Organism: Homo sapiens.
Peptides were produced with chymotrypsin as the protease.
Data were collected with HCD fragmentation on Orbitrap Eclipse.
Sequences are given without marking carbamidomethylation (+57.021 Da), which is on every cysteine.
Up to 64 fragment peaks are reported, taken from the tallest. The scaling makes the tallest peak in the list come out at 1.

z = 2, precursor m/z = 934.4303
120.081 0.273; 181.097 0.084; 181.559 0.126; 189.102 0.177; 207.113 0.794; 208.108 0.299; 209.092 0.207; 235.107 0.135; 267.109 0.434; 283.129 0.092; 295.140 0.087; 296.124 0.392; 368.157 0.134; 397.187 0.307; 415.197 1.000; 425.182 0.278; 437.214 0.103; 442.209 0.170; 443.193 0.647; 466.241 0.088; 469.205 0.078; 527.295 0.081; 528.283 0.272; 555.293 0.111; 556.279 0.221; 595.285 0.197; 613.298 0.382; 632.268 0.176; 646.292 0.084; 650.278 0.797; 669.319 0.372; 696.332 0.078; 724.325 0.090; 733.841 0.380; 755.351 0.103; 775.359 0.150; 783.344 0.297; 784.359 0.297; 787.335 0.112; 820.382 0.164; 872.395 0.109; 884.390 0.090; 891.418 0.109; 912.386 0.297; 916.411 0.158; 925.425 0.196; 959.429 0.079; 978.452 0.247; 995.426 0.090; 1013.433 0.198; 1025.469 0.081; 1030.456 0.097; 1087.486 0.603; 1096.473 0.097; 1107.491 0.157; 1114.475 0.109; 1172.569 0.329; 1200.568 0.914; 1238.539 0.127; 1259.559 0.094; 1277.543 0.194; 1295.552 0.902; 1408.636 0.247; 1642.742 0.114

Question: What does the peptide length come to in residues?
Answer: 17 residues.

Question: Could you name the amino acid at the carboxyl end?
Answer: Tyrosine (Y).

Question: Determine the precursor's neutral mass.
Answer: A neutral mass of 1866.846 Da follows from (m/z − 1.00728) × 2.

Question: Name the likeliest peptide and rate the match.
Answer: QPSFIGMESAGIHETTY
Match probability: 99%

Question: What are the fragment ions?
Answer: 120.081 [imm. F]; 207.113 [int SF-CO]; 208.108 [b2-H2O]; 209.092 [b2-NH3]; 235.107 [int SF]; 267.109 [int HE]; 283.129 [y2]; 295.140 [b3-H2O]; 296.124 [b3-NH3]; 368.157 [int HET]; 437.214 [int GIHE]; 442.209 [b4-H2O]; 443.193 [b4-NH3]; 469.205 [int HETT]; 555.293 [b5-H2O]; 556.279 [b5-NH3]; 613.298 [b6-NH3]; 632.268 [y5-H2O]; 650.278 [y5]; 669.319 [b13-H2O(2+)]; 733.841 [b14-H2O(2+)]; 784.359 [b15-H2O(2+)]; 820.382 [y7]; 872.395 [b8-H2O]; 891.418 [y8]; 925.425 [precursor-H2O(2+)]; 959.429 [b9-H2O]; 978.452 [y9]; 1030.456 [b10-H2O]; 1087.486 [b11-H2O]; 1107.491 [y10]; 1200.568 [b12-H2O]; 1238.539 [y11]; 1277.543 [y12-H2O]; 1295.552 [y12]; 1408.636 [y13]; 1642.742 [y15]

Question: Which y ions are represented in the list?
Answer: y2, y5, y7, y8, y9, y10, y11, y12, y13 and y15.

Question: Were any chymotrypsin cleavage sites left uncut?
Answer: 1 skipped, after F4.